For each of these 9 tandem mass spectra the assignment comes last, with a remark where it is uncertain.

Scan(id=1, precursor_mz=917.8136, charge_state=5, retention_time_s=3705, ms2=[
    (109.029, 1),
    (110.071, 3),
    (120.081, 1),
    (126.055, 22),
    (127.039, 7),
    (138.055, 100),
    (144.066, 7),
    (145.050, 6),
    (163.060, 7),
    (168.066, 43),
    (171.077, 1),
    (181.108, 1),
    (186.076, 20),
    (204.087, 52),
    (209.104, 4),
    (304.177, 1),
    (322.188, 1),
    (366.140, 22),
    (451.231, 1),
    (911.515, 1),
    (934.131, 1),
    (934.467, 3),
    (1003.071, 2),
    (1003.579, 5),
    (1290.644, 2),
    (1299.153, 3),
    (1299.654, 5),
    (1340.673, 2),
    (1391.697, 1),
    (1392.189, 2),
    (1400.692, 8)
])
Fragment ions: -
Putative peptide: no confident match

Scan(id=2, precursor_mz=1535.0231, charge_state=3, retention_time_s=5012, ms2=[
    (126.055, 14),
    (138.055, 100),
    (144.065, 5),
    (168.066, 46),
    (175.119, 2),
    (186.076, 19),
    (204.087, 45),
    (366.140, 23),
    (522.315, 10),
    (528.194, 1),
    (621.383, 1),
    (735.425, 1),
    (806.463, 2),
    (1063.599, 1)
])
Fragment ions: -
Putative peptide: none found

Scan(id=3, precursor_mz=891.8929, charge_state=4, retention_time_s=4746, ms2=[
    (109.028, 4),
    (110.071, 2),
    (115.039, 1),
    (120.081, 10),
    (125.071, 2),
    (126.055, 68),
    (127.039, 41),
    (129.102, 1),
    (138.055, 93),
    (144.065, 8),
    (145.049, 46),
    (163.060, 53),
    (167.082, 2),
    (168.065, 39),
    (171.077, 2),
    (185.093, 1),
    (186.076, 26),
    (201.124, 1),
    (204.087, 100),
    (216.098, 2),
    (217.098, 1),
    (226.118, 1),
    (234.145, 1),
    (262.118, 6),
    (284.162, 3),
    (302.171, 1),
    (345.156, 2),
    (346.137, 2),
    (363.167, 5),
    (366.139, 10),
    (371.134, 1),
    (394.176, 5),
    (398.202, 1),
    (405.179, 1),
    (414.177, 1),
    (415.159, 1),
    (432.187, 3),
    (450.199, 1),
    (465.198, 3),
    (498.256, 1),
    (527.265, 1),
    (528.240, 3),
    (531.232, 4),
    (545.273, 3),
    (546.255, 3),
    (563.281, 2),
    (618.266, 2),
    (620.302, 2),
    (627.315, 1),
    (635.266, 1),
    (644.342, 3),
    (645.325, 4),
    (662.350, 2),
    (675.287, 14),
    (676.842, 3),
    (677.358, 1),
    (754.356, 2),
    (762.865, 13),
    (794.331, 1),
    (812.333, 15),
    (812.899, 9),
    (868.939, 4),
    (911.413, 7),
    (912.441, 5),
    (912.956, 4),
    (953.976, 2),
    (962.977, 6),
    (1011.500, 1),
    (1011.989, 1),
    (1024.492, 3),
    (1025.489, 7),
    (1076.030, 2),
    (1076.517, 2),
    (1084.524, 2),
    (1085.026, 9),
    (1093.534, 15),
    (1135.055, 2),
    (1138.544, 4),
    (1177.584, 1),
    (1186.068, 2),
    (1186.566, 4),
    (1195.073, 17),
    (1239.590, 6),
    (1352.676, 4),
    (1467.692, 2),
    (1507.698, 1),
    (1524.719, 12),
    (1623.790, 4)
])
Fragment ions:
234.145	y2 +SK
394.176	y3 +C[+57.0215]
531.232	y4 +H
618.266	y5 +S
675.287	y6 +G
911.413	y8 +VH
1024.492	y9 +L
1138.544	y10 +N
1239.590	y11 +T
620.302	y11++
1352.676	y12 +L
676.842	y12++
1467.692	y13 +D
1524.719	y14 +G
762.865	y14++
1623.790	y15 +V
868.939	y16++ +L
962.977	y18++ +TS
262.118	b2 +FN
363.167	b3 +T
450.199	b4 +S
563.281	b5 +L
662.350	b6 +V
129.102	y1-H2O
794.331	y7-H2O
1507.698	y14-NH3
754.356	y14-NH3++
953.976	y18-H2O++
1011.500	y19-NH3++
345.156	b3-H2O
346.137	b3-NH3
432.187	b4-H2O
545.273	b5-H2O
546.255	b5-NH3
644.342	b6-H2O
645.325	b6-NH3
138.055	HexNAc fragment oxonium
144.065	HexNAc fragment oxonium
168.065	HexNAc-2H2O oxonium
186.076	HexNAc-H2O oxonium
204.087	HexNAc oxonium
366.139	HexHexNAc oxonium
1093.534	Y0++
1195.073	Y1++
201.124	int(SL)
216.098	int(NT)
284.162	int(TSL-H2O)
302.171	int(TSL)
110.071	imm(H)
120.081	imm(F)
Putative peptide: FN[+1378.4757]TSLVGDLTNLVHGSHC[+57.0215]SK
ID confidence: fairly confident, 90%
Alternative assignments: none close
Matched intensity: 60% | From protein: VWFA and cache domain-containing protein 1 (Cachd1, Q6PDJ1)

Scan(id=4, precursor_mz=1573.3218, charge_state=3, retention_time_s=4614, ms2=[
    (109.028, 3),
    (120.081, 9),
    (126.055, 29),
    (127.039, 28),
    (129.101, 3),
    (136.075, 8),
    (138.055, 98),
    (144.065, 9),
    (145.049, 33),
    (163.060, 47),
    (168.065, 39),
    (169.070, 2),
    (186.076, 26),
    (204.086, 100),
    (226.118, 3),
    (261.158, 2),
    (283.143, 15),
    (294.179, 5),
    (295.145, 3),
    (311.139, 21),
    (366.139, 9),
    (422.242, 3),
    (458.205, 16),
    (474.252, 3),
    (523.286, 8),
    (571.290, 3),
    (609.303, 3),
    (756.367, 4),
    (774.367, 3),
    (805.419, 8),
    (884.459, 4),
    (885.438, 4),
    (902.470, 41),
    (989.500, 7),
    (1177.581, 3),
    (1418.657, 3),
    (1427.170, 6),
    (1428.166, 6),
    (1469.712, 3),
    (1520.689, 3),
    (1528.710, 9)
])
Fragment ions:
294.179	y2 +FK
422.242	y3 +Q
523.286	y4 +T
805.419	y7 +PGQ
902.470	y8 +P
989.500	y9 +S
1177.581	y11 +TS
311.139	b2 +YF
458.205	b3 +F
571.290	b4 +L
885.438	b7 +QSV
129.101	y1-H2O
884.459	y8-H2O
283.143	a2
138.055	HexNAc fragment oxonium
144.065	HexNAc fragment oxonium
168.065	HexNAc-2H2O oxonium
186.076	HexNAc-H2O oxonium
204.086	HexNAc oxonium
366.139	HexHexNAc oxonium
1427.170	Y0++
1528.710	Y1++
261.158	int(FL)
295.145	int(FF)
120.081	imm(F)
136.075	imm(Y)
169.070	HexNAc-2H2O oxonium M+1
Putative peptide: YFFLQSVDSDGRN[+1864.6342]FTSSPPGQTQFK
ID confidence: fairly confident, 90%
Alternative assignments: none close
Matched intensity: 73% | From protein: Protein O-glucosyltransferase 3 (Poglut3, G5E897)

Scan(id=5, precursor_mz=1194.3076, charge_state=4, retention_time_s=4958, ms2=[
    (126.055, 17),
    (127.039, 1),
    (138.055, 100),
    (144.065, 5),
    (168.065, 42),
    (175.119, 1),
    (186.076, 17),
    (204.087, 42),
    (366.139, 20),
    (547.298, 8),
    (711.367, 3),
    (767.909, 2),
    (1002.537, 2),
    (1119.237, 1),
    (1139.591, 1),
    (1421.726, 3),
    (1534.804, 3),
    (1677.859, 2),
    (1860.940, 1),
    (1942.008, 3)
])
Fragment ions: -
Putative peptide: unknown

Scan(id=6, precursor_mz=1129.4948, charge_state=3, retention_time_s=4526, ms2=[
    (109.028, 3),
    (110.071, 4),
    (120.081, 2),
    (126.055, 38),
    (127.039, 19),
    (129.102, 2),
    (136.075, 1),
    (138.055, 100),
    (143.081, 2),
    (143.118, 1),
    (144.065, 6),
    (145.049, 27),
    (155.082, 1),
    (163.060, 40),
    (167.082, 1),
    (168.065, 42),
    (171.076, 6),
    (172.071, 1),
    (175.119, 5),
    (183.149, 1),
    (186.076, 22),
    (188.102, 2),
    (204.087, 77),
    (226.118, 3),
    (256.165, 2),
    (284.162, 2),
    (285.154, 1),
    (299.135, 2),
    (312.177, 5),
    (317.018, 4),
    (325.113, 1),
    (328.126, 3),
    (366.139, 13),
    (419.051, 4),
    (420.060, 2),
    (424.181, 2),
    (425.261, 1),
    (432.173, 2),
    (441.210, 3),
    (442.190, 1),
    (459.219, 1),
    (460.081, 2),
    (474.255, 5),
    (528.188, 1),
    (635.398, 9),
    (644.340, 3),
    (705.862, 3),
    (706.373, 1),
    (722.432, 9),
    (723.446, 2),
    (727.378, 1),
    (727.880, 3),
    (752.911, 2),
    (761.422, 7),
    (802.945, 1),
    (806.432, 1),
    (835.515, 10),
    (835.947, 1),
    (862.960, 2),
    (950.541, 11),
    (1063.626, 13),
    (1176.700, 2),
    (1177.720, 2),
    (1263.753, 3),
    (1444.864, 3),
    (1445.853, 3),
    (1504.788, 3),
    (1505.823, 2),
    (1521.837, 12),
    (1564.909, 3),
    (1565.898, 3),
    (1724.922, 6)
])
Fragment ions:
175.119	y1 +R
312.177	y2 +H
425.261	y3 +I
635.398	y5 +PL
722.432	y6 +S
835.515	y7 +L
950.541	y8 +D
1063.626	y9 +I
1176.700	y10 +I
172.071	b2 +NG
459.219	b5 +SSI
328.126	b4-H2O
441.210	b5-H2O
442.190	b5-NH3
138.055	HexNAc fragment oxonium
144.065	HexNAc fragment oxonium
168.065	HexNAc-2H2O oxonium
186.076	HexNAc-H2O oxonium
204.087	HexNAc oxonium
366.139	HexHexNAc oxonium
528.188	Hex2HexNAc oxonium
761.422	Y0++
862.960	Y1++
1521.837	Y0
1724.922	Y1
110.071	imm(H)
Putative peptide: N[+1864.6342]GSSIIDLSPLIHR
ID confidence: fairly confident, 90%
Alternative assignments: none close
Matched intensity: 63% | From protein: Cation-independent mannose-6-phosphate receptor (Igf2r, Q07113)

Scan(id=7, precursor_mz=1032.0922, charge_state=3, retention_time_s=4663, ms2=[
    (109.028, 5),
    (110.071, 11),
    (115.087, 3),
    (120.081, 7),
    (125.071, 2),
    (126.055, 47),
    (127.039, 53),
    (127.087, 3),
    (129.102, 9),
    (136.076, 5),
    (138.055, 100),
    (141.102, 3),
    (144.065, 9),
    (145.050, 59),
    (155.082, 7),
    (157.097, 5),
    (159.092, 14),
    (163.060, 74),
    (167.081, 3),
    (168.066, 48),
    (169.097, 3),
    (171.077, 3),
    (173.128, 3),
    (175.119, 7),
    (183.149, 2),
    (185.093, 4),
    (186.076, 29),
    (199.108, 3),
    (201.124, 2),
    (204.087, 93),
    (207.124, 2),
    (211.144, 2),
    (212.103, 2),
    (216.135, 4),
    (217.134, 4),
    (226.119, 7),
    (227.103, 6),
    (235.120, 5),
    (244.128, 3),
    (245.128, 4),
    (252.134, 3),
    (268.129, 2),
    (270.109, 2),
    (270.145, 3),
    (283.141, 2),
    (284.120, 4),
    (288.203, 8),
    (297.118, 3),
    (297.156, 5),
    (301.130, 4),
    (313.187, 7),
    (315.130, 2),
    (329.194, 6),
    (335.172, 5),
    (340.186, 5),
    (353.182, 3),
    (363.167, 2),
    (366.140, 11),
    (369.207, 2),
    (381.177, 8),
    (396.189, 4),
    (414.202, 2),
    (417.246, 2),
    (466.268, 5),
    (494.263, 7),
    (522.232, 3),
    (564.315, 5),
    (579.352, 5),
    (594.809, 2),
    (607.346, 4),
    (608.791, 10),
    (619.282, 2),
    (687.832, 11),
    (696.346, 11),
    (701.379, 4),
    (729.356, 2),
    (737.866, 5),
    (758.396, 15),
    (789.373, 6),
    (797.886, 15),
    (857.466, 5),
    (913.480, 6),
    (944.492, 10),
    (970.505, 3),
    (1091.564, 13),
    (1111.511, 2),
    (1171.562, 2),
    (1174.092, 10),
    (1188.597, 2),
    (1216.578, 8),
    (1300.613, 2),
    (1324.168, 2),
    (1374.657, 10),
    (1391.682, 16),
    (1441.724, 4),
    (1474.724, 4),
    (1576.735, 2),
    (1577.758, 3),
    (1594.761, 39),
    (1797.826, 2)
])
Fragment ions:
175.119	y1 +R
288.203	y2 +L
417.246	y3 +E
564.315	y4 +F
701.379	y5 +H
758.396	y6 +G
857.466	y7 +V
944.492	y8 +S
1091.564	y9 +F
301.130	b2 +WN
138.055	HexNAc fragment oxonium
144.065	HexNAc fragment oxonium
168.066	HexNAc-2H2O oxonium
186.076	HexNAc-H2O oxonium
204.087	HexNAc oxonium
366.140	HexHexNAc oxonium
696.346	Y0++
797.886	Y1++
1391.682	Y0
1594.761	Y1
129.102	int(VG-CO)
157.097	int(VG)
226.119	int(SVG-H2O)
244.128	int(SVG)
110.071	imm(H)
120.081	imm(F)
159.092	imm(W)
Putative peptide: WN[+1702.5813]FSVGHFELR
ID confidence: fairly confident, 90%
Alternative assignments: none close
Matched intensity: 50% | From protein: Eukaryotic translation initiation factor 2-alpha kinase 3 (Eif2ak3, Q9Z2B5)

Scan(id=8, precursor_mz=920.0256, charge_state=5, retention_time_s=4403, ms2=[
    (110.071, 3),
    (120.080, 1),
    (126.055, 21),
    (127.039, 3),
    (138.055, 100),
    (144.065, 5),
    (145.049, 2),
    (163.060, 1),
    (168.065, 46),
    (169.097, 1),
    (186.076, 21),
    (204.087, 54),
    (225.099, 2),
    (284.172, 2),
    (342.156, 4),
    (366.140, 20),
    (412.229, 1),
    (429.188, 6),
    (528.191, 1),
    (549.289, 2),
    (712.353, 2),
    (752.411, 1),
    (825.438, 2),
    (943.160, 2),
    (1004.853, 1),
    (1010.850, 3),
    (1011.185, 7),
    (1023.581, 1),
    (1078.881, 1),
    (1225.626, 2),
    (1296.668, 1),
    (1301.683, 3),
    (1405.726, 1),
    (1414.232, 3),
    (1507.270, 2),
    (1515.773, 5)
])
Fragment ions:
284.172	y2 +HK
412.229	y3 +Q
549.289	y4 +H
712.353	y5 +Y
825.438	y6 +L
1023.581	y8 +VV
1225.626	y10 +SD
1296.668	y11 +A
342.156	b3 +FGH
429.188	b4 +S
752.411	b7 +PLI
138.055	HexNAc fragment oxonium
144.065	HexNAc fragment oxonium
168.065	HexNAc-2H2O oxonium
186.076	HexNAc-H2O oxonium
204.087	HexNAc oxonium
366.140	HexHexNAc oxonium
528.191	Hex2HexNAc oxonium
943.160	Y0+++
1010.850	Y1+++
1414.232	Y0++
1515.773	Y1++
225.099	int(HS)
110.071	imm(H)
120.080	imm(F)
1011.185	Y1+++ M+1
Putative peptide: FGHSPLINLTGGLSHASDVVLYHQHK carrying about 1769 Da of N-glycan of unsettled composition
ID confidence: fairly confident, 90%
Alternative assignments: none close

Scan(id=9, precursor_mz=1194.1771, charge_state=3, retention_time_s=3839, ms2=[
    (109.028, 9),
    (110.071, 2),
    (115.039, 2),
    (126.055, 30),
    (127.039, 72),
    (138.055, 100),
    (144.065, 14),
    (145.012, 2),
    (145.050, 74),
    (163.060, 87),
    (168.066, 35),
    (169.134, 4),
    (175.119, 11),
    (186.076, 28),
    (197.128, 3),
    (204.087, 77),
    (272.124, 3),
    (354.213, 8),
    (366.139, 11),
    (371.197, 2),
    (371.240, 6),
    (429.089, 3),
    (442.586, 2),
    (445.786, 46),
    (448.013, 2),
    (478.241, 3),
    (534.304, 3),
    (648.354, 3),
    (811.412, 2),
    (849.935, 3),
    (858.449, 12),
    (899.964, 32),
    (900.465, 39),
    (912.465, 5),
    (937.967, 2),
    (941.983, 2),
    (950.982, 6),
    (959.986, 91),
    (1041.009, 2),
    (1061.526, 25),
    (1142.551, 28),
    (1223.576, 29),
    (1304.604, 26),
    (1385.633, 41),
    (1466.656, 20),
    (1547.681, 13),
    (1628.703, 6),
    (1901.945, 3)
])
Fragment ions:
175.119	y1 +R
371.240	y3 +PV
534.304	y4 +Y
648.354	y5 +N
811.412	y6 +Y
912.465	y7 +T
478.241	b4
354.213	y3-NH3
138.055	HexNAc fragment oxonium
144.065	HexNAc fragment oxonium
168.066	HexNAc-2H2O oxonium
186.076	HexNAc-H2O oxonium
204.087	HexNAc oxonium
366.139	HexHexNAc oxonium
858.449	Y0++
959.986	Y1++
1061.526	Y2++
1142.551	Y3++
1223.576	Y4++
1304.604	Y5++
169.134	int(PV-CO)
197.128	int(PV)
Putative peptide: GTYRVN[+1864.6342]ITYNYPVR
ID confidence: fairly confident, 90%
Alternative assignments: none close
Matched intensity: 51% | From protein: Cell cycle control protein 50B (Tmem30b, Q8BHG3)

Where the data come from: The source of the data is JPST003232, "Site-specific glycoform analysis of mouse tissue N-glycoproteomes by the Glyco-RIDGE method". Sample organism: Mus musculus. Tissue proteins digested, glycopeptides enriched and desialylated (sialidase), optionally fractionated on ODS; analysed on monolithic column nanoLC with LTQ Orbitrap Velos, data-dependent HCD. Sample details: material: pancreas. Peptides were produced with trypsin as the protease. Mass spectrometer: LTQ Orbitrap Velos.